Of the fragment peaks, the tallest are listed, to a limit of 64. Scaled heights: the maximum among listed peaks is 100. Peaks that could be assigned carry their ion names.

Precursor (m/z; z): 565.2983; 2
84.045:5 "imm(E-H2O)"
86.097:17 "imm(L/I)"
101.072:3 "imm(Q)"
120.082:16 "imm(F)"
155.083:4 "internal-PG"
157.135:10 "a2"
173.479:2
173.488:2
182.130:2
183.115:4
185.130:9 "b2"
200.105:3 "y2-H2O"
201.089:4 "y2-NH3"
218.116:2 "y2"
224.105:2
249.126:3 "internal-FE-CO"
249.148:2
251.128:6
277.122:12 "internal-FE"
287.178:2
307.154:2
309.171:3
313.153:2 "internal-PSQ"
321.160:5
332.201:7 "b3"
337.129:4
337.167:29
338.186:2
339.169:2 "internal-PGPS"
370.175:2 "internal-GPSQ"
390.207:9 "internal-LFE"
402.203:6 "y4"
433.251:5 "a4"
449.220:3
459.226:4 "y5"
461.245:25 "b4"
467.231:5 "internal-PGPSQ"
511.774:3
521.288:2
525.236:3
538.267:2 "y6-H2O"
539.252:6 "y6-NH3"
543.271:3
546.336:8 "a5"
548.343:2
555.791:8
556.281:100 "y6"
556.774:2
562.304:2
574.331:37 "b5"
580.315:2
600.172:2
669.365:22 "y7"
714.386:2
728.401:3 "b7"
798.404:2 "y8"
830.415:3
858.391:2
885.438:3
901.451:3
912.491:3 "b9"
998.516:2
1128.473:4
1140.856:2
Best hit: ALFELPGPSQA [99%]
Elemental formula: C52H80N12O16; Precursor error: +0.5 ppm; Intensity explained: 74%; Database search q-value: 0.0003; Stretches of unproven order: A1-L2, P8-S9, Q10-A11

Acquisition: Sample source (organism): Homo sapiens. No protease digestion was performed before the peptides were measured. Data were collected on Orbitrap Fusion.